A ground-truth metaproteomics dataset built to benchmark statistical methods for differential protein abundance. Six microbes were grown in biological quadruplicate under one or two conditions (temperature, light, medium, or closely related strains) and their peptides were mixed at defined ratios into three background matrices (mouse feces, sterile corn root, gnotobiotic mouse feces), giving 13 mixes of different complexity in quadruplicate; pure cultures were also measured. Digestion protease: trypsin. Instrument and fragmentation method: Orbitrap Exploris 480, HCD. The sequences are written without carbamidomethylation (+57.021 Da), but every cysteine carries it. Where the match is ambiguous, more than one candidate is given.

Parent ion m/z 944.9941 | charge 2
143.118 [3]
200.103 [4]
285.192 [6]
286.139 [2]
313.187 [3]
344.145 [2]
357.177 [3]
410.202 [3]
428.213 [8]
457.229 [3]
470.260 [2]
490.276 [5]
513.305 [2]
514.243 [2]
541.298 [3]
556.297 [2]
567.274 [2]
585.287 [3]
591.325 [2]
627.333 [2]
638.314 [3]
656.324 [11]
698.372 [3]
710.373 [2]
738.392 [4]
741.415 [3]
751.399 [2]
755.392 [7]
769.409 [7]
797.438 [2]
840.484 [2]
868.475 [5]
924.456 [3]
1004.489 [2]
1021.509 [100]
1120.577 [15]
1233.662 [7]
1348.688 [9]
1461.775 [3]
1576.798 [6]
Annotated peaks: y4 490.276, y5 +T 591.325, y6 +F 738.392, y8 +GE 924.456, y9 +P 1021.509, y10 +V 1120.577, y11 +L 1233.662, y12 +D 1348.688, y13 +L 1461.775, y14 +D 1576.798, b3 +AAG 200.103, b4 +I 313.187, b5 +D 428.213, b6 +L 541.298, b7 +D 656.324, b8 +L 769.409, b9 +V 868.475, y9-NH3 1004.489, b5-H2O 410.202, b7-H2O 638.314, b8-H2O 751.399, a4 285.192, a6 513.305, a8 741.415, a9 840.484, internal GID 286.139, internal DLD 344.145, internal AGID 357.177, internal IDLD 457.229
Top candidate: AAGIDLDLVPGEFTPAFR, probability 50%; AAGLDLDLVPGEFTPAFR, probability 50%
Precursor neutral mass: 1887.974 Da